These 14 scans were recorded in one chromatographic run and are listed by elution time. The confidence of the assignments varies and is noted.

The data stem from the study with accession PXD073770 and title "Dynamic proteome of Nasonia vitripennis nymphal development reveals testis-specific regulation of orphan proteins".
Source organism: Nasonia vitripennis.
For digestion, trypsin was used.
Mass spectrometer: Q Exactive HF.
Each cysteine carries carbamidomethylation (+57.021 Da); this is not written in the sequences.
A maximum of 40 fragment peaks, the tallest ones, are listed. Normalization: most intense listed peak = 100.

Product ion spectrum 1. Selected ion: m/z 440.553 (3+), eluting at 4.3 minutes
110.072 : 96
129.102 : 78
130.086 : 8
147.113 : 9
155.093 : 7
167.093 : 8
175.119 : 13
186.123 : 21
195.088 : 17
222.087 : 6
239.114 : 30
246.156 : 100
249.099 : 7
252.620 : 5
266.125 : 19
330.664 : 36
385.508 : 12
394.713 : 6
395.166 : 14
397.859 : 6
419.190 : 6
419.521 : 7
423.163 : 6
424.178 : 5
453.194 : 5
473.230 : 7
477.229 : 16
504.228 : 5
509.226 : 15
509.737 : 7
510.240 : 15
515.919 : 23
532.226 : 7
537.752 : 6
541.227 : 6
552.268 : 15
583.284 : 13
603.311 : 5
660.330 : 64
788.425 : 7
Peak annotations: 246.156 -> y2 | 110.072 -> imm(H) | 660.330 -> prec^2 | 330.664 -> b5^2 | 186.123 -> int KG | 266.125 -> b2 | 395.166 -> b3 | 175.119 -> y1 | 583.284 -> y10-NH3^2 | 249.099 -> b2-NH3 | 532.226 -> b4 | 788.425 -> y7 | 537.752 -> b9^2 | 394.713 -> y7^2 | 603.311 -> y5 | 504.228 -> a4
Rank 1: HQEHKGEIDAR
Estimated confidence: 0.99
Chemical formula: C54H86N20O19
Explained intensity: 57%
Bonds covered: 7 of 10
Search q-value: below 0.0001

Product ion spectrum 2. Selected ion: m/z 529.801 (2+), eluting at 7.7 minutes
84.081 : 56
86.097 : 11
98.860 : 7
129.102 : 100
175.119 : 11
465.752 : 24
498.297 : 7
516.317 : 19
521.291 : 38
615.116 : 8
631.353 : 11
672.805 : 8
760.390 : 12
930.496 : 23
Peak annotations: 84.081 -> imm(K-NH3) | 521.291 -> prec-NH3^2 | 465.752 -> y8^2 | 930.496 -> y8 | 516.317 -> y4 | 760.390 -> y6 | 175.119 -> y1 | 86.097 -> imm(L/I) | 631.353 -> y5
Rank 1: KGLEDKNVR
Estimated confidence: 0.99
Chemical formula: C44H79N15O15
Explained intensity: 61%
Bonds covered: 5 of 8
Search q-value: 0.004
Source protein: Uncharacterized protein (100114362, A0A7M7H0Y5)
Protein positions: 221-229

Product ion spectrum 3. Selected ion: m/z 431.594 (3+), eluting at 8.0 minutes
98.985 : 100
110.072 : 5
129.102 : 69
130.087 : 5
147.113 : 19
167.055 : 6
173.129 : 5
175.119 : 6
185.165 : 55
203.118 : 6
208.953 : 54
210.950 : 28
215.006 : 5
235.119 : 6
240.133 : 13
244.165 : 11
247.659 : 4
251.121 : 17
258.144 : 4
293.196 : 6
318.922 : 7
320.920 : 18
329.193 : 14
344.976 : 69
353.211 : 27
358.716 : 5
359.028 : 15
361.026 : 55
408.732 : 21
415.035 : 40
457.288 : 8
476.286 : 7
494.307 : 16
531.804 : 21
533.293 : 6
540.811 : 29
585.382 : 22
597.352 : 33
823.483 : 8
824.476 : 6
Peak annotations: 129.102 -> y1-H2O | 185.165 -> a2 | 597.352 -> y10^2 | 540.811 -> y9^2 | 531.804 -> y9-H2O^2 | 147.113 -> y1 | 494.307 -> y4 | 823.483 -> y7 | 476.286 -> y8^2 | 130.087 -> y1-NH3 | 110.072 -> imm(H) | 247.659 -> y4^2
Rank 1: VIEKNSKPHIK
Estimated confidence: 0.99
Chemical formula: C58H101N17O16
Explained intensity: 32%
Bonds covered: 6 of 10
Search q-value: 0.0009
Source protein: Delta-aminolevulinic acid dehydratase (100120866, A0A7M7G5S9)
Protein positions: 426-436

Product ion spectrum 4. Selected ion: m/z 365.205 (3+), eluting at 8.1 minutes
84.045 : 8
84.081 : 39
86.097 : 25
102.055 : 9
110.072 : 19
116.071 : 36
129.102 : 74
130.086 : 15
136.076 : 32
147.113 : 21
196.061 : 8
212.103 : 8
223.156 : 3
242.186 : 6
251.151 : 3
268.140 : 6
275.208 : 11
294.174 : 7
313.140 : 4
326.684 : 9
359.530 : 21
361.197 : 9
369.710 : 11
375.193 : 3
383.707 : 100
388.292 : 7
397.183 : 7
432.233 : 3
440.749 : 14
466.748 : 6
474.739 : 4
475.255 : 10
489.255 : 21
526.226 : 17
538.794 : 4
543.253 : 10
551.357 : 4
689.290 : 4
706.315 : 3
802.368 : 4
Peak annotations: 129.102 -> y1-H2O | 84.081 -> imm(K-NH3) | 136.076 -> imm(Y) | 86.097 -> imm(L/I) | 147.113 -> y1 | 359.530 -> prec-NH3^3 | 526.226 -> b4-NH3 | 130.086 -> y1-NH3 | 275.208 -> y2 | 543.253 -> b4 | 102.055 -> imm(E) | 84.045 -> imm(E-H2O) | 388.292 -> y3 | 397.183 -> b3-NH3 | 268.140 -> b2-NH3 | 551.357 -> y4 | 689.290 -> b5-NH3 | 802.368 -> b6-NH3 | 706.315 -> b5
Rank 1: QREEYIKK
Estimated confidence: 0.99
Chemical formula: C48H80N14O15
Explained intensity: 52%
Bonds covered: 4 of 7
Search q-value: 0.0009

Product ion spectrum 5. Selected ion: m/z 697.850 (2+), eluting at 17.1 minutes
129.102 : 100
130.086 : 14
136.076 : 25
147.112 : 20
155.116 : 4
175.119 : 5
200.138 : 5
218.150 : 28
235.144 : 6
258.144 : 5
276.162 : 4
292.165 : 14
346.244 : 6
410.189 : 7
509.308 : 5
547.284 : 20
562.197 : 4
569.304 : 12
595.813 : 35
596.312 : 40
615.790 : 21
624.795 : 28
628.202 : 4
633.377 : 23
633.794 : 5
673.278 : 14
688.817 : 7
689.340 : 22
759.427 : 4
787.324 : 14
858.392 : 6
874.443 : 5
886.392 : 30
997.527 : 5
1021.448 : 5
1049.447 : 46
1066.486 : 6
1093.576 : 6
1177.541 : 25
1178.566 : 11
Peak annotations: 129.102 -> y1-H2O | 1049.447 -> b8 | 886.392 -> b7 | 218.150 -> y2 | 624.795 -> b10^2 | 136.076 -> imm(Y) | 1177.541 -> b9 | 689.340 -> prec-NH3^2 | 615.790 -> b10-H2O^2 | 147.112 -> y1 | 292.165 -> int YK | 787.324 -> b6 | 130.086 -> y1-NH3 | 673.278 -> b5 | 346.244 -> y3 | 858.392 -> a7 | 509.308 -> y4 | 200.138 -> y2-H2O
Rank 1: [Acetyl]-TEREDNVYKAK
Estimated confidence: 0.99
Chemical formula: C59H95N17O22
Explained intensity: 66%
Bonds covered: 6 of 10
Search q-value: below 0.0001
Source protein: 14-3-3 protein epsilon (100114066, A0A7M7H8P9)
Protein positions: 2-12

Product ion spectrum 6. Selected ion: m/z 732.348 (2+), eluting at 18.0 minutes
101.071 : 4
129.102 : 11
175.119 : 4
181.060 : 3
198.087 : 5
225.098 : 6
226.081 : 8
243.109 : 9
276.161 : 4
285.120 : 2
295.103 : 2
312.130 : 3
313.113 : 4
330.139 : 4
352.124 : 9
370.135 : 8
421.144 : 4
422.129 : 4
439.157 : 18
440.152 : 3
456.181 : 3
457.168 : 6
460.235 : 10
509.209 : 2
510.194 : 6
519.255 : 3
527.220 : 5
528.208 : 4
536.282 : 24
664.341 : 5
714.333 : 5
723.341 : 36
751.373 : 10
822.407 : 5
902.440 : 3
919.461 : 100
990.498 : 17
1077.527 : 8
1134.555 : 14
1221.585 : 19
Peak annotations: 919.461 -> y8 | 723.341 -> prec-H2O^2 | 536.282 -> y4 | 1221.585 -> y12 | 990.498 -> y9 | 1134.555 -> y11 | 751.373 -> y6 | 460.235 -> y8^2 | 243.109 -> b2 | 1077.527 -> y10 | 370.135 -> b4-NH3 | 226.081 -> b2-NH3 | 225.098 -> b2-H2O | 457.168 -> b5-NH3 | 822.407 -> y7 | 527.220 -> b6-H2O | 664.341 -> y5 | 175.119 -> y1 | 313.113 -> b3-NH3 | 330.139 -> b3 | 528.208 -> b6-NH3 | 101.071 -> a1 | 312.130 -> b3-H2O | 902.440 -> y8-NH3 | 519.255 -> y4-NH3 | 456.181 -> b5-H2O
Rank 1: QNSGSAPASQPYTR
Estimated confidence: 0.99
Chemical formula: C60H94N20O23
Explained intensity: 80%
Bonds covered: 10 of 13
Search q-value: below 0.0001

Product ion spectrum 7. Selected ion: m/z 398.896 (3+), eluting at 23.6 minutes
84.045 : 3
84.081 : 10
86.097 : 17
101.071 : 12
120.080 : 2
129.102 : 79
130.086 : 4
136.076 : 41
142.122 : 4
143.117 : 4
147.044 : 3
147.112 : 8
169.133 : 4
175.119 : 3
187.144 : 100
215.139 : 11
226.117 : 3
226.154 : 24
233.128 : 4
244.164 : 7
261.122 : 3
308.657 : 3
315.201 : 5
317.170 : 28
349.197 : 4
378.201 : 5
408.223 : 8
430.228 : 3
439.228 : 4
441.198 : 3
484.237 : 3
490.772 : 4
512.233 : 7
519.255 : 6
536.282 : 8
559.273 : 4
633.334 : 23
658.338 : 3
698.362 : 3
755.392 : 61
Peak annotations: 187.144 -> a2 | 129.102 -> y1-H2O | 755.392 -> y7 | 226.154 -> y2-H2O | 86.097 -> imm(L/I) | 215.139 -> b2 | 84.081 -> imm(K-NH3) | 147.112 -> y1 | 512.233 -> int PVEDA | 244.164 -> y2 | 378.201 -> y7^2 | 315.201 -> y3 | 490.772 -> y9^2 | 130.086 -> y1-NH3 | 559.273 -> y5 | 430.228 -> y4 | 441.198 -> int PVED | 84.045 -> imm(E-H2O) | 658.338 -> y6
Rank 1: TIPKPVEDAPK
Estimated confidence: 0.99
Chemical formula: C54H91N13O17
Explained intensity: 67%
Bonds covered: 8 of 10
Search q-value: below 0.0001
Source protein: transketolase (100115215, A0A7M7G1J0)
Protein positions: 290-300

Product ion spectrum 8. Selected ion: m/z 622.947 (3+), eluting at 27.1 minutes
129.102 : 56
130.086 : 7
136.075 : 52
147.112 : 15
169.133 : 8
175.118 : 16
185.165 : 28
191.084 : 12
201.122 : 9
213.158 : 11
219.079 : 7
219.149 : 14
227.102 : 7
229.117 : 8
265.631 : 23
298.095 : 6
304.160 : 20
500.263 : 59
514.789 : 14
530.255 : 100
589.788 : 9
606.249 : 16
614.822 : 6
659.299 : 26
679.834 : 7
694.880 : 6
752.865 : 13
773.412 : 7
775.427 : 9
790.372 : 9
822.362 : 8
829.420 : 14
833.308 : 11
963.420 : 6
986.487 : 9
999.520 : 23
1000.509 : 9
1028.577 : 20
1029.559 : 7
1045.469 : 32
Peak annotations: 530.255 -> y4 | 136.075 -> imm(Y) | 1045.469 -> b9 | 185.165 -> a2 | 659.299 -> y5 | 265.631 -> y4^2 | 304.160 -> y2 | 175.118 -> y1 | 213.158 -> b2 | 201.122 -> int VT | 822.362 -> y6 | 227.102 -> int EP
Rank 1: LVTKEEDDDYEPEER
Estimated confidence: 0.90
Chemical formula: C78H119N19O34
Explained intensity: 46%
Bonds covered: 6 of 14
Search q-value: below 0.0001

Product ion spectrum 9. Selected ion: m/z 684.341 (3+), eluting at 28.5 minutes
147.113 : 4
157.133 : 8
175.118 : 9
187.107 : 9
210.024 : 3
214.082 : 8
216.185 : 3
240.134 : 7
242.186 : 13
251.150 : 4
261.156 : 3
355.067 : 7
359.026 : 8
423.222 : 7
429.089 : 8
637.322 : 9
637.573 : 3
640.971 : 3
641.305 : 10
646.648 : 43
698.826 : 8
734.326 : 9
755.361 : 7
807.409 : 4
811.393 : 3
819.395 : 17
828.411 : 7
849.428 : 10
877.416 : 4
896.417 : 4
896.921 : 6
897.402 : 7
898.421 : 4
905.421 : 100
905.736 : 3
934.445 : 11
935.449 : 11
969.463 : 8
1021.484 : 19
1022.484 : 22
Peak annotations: 905.421 -> y14^2 | 646.648 -> y15^3 | 819.395 -> y12^2 | 242.186 -> b2 | 175.118 -> y1 | 969.463 -> y15^2 | 698.826 -> y10^2 | 755.361 -> y11^2 | 828.411 -> y6-NH3 | 423.222 -> y6^2 | 896.921 -> y14-H2O^2 isotope | 896.417 -> y14-H2O^2
Rank 1: IKGDQIYCLDRECKPR
Estimated confidence: 0.90
Chemical formula: C86H143N27O27S2
Explained intensity: 53%
Bonds covered: 7 of 15
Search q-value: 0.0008
Source protein: Coatomer subunit alpha (A0A7M7H8T3)
Protein positions: 576-591

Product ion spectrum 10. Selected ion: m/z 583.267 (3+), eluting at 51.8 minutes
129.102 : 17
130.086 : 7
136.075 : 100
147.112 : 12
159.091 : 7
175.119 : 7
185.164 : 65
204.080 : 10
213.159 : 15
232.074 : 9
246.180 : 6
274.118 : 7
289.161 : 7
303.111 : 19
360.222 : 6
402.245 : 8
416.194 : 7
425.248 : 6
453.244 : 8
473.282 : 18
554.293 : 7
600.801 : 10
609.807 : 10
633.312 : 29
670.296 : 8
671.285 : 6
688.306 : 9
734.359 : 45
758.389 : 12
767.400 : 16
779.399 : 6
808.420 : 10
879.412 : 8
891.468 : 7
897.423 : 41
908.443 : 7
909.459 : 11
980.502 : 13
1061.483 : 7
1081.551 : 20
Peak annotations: 136.075 -> imm(Y) | 734.359 -> y6 | 897.423 -> y7 | 633.312 -> y5 | 303.111 -> b3 | 473.282 -> y4 | 204.080 -> a2 | 232.074 -> b2 | 688.306 -> b7 | 402.245 -> y3 | 670.296 -> b7-H2O | 879.412 -> y7-H2O | 175.119 -> y1 | 416.194 -> b4 | 289.161 -> y2 | 671.285 -> b7-NH3
Rank 1: CAAIANSYYTCAINR
Estimated confidence: 0.99
Chemical formula: C73H114N22O24S2
Explained intensity: 53%
Bonds covered: 11 of 14
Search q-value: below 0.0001
Source protein: Beta-ureidopropionase (100114526, A0A7M7G229)
Protein positions: 278-292
Probable co-eluting peptide: LVTTLHTATGYDLNVK, charge 3, m/z 582.65; its peaks: 147.112 -> y1 | 213.159 -> b2 | 246.180 -> y2 | 360.222 -> y3 | 808.420 -> y7 | 909.459 -> y8 | 980.502 -> y9 | 1081.551 -> y10

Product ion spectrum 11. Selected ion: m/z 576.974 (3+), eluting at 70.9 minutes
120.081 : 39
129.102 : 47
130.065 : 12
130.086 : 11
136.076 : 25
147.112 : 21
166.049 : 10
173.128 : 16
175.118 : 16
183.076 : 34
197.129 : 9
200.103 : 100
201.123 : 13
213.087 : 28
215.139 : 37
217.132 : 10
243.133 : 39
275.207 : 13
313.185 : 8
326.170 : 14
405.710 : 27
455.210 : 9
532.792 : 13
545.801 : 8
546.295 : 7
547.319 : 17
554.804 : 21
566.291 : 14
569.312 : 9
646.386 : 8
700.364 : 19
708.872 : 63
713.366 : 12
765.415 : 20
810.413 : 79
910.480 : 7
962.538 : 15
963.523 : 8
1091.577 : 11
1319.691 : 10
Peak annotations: 200.103 -> b2 | 708.872 -> y12^2 | 129.102 -> y1-H2O | 183.076 -> b2-NH3 | 147.112 -> y1 | 765.415 -> y13^2 | 700.364 -> y12-NH3^2 | 962.538 -> y8 | 326.170 -> int IPD | 275.207 -> y2 | 130.086 -> y1-NH3 | 1091.577 -> y9 | 1319.691 -> y11 | 455.210 -> int PDLE | 313.185 -> b3 | 546.295 -> y9^2
Rank 1: AQIPDLENSLEMIKK
Estimated confidence: 0.90
Chemical formula: C75H129N19O25S
Explained intensity: 46%
Bonds covered: 7 of 14
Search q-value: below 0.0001
Source protein: Prefoldin subunit 3 (100117571, A0A7M7LIS5)
Protein positions: 75-89

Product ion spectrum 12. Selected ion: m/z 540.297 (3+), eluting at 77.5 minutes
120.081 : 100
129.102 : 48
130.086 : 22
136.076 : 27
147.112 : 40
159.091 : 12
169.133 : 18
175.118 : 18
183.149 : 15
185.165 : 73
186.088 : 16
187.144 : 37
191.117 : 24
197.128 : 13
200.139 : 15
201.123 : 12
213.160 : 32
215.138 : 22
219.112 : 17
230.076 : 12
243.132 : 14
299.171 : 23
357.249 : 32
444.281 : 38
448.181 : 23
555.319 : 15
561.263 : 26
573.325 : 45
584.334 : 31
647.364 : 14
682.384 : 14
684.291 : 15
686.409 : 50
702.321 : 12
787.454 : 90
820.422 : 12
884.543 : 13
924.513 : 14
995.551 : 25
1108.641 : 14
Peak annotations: 120.081 -> imm(F) | 787.454 -> y7 | 686.409 -> y6 | 129.102 -> y1-H2O | 573.325 -> y5 | 147.112 -> y1 | 444.281 -> y4 | 187.144 -> int TI-CO | 357.249 -> y3 | 561.263 -> b5 | 191.117 -> a2 | 448.181 -> b4 | 130.086 -> y1-NH3 | 215.138 -> int TI | 219.112 -> b2 | 186.088 -> int AN | 243.132 -> int LE | 197.128 -> int TI-H2O | 230.076 -> int ND
Rank 1: FANDIGTITLESPIK
Estimated confidence: 0.99
Chemical formula: C73H119N17O24
Explained intensity: 61%
Bonds covered: 9 of 14
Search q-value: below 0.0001
Source protein: Peptidase S1 domain-containing protein (100114610, A0A7M7IQW6)
Protein positions: 119-133

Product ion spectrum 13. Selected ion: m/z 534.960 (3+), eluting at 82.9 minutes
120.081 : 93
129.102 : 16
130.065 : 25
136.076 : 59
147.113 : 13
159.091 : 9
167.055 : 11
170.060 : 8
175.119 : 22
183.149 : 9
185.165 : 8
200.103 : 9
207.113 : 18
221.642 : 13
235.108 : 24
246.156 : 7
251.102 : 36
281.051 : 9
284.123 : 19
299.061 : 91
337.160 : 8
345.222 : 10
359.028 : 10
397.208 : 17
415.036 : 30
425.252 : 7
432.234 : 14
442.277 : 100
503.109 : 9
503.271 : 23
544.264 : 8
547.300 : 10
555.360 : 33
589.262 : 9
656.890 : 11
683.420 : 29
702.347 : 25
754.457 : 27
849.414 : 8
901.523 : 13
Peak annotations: 442.277 -> y4 | 120.081 -> imm(F) | 136.076 -> imm(Y) | 555.360 -> y5 | 683.420 -> y6 | 754.457 -> y7 | 702.347 -> b7 | 235.108 -> b2 | 175.119 -> y1 | 284.123 -> int PGE | 207.113 -> a2 | 397.208 -> int PGEL | 901.523 -> y8 | 221.642 -> y4^2 | 345.222 -> y3 | 589.262 -> b6 | 200.103 -> int AQ | 849.414 -> b8 | 425.252 -> y4-NH3
Rank 1: YAAPGELFAQLPLGR
Estimated confidence: 0.99
Chemical formula: C75H115N19O20
Explained intensity: 59%
Bonds covered: 9 of 14
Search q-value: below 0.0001
Source protein: RNA helicase (100680149, A0A7M7GCF6)
Protein positions: 294-308

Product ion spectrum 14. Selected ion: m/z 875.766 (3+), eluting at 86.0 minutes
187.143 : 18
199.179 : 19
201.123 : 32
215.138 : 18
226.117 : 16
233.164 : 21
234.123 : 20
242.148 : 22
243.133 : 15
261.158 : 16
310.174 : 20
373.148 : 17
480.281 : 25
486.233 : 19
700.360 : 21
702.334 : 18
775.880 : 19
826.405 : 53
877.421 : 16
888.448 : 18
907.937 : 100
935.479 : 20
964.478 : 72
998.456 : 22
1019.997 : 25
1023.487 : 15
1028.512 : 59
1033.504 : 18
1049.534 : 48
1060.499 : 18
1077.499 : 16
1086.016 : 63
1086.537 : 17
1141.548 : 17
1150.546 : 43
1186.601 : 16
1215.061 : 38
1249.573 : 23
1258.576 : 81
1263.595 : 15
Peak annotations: 1049.534 -> y9 | 480.281 -> y4 | 310.174 -> y2 | 935.479 -> y8
Rank 1: DVPQM[Oxidation]ITITFDDAINNNNIGLYK
Estimated confidence: 0.60